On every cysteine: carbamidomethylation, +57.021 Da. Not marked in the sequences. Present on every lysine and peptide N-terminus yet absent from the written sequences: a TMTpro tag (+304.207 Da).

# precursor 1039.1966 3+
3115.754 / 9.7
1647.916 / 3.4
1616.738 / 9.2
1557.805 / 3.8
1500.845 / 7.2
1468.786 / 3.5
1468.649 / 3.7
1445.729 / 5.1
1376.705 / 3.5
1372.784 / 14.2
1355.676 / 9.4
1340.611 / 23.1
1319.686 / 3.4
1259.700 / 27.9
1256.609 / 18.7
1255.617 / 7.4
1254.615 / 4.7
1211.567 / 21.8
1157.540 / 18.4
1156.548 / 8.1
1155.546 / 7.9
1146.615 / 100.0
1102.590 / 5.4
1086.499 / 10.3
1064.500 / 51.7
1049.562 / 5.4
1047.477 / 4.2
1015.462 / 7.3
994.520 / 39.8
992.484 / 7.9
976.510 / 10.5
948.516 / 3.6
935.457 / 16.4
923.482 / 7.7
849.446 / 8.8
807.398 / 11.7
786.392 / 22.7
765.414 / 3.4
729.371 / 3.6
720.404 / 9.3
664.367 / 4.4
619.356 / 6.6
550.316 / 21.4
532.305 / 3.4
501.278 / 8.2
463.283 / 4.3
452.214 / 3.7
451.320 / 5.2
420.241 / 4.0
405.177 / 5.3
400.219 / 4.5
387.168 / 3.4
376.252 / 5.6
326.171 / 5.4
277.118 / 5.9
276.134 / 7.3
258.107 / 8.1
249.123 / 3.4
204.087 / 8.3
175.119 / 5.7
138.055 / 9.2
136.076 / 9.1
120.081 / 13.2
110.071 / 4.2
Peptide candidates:
- ASSPCQEFEQFQIIPTVETPYLAR - confident
Modified residues: only the fixed ones
Formula: C134[13C]7H216N32[15N]2O43S
Share of listed intensity explained: 59%
Bonds covered: 19 of 23
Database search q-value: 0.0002
Precursor neutral mass: 3114.568 Da
Fragment annotation:
ion	m/z
y10+	1146.615
b7+	1064.500
y11+	1259.700
b9+	1340.611
b8+	1211.567
b3+	550.316
b6+	935.457
y12+	1372.784
imm(F)	120.081
b5+	807.398
y6+	720.404
imm(Y)	136.076
y7+	849.446
int(QE)	258.107
int(QF)	276.134
y13+	1500.845
y5+	619.356
int(EF)	277.118
y1+	175.119
b1+	376.252
y9+	1049.562
int(QEF)	405.177
b2+	463.283
b7-NH3+	1047.477
y8+	948.516
y14+	1647.916
int(EF-CO)	249.123
int(QEF-H2O)	387.168
b3-H2O+	532.305

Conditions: The sample under study is from Rattus norvegicus. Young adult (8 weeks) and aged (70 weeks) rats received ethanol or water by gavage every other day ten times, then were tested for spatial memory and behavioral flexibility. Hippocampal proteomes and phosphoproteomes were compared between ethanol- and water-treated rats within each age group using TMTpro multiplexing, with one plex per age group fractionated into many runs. Recorded for this sample: material: hippocampus; time: young adult (8 weeks old at start); tmt mix: ethanol gavage and water gavage rats; fraction: 24. The proteins were cleaved with trypsin. Instrument used: Q Exactive HF.